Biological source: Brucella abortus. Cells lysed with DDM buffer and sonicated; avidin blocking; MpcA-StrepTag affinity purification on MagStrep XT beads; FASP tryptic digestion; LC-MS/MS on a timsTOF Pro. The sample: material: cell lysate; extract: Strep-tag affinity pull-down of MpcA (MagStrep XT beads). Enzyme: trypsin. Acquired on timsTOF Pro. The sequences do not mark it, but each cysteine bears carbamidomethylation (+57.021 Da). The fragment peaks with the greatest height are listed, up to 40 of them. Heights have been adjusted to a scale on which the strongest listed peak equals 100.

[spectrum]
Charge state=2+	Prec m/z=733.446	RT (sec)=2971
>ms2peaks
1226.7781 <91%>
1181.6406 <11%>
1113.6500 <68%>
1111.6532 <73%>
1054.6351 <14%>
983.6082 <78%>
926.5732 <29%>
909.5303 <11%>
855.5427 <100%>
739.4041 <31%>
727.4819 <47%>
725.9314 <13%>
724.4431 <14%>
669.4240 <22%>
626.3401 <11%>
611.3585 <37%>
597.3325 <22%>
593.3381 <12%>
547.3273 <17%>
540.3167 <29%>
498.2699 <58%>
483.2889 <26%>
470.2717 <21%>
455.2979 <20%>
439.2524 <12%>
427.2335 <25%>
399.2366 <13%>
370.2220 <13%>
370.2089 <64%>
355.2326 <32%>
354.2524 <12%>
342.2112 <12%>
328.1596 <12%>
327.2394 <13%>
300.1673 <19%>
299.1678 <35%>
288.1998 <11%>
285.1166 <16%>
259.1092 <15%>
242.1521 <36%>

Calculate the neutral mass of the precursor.
1464.877 Da, from (m/z − 1.00728) × 2.

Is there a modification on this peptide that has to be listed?
No, none.

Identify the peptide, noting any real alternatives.
GALIGAGAGALGGLLVR, 99%

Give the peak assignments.
- 242.1521: b3
- 327.2394: a4
- 355.2326: b4
- 455.2979: a6
- 483.2889: b6
- 540.3167: b7
- 593.3381: b8-18
- 611.3585: b8
- 669.4240: y15(2+)
- 724.4431: precursor-18(2+)
- 727.4819: y7
- 739.4041: b10
- 855.5427: y9
- 909.5303: b12
- 926.5732: y10
- 983.6082: y11
- 1054.6351: y12
- 1111.6532: y13

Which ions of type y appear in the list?
y7, y9, y10, y11, y12, y13 and y15.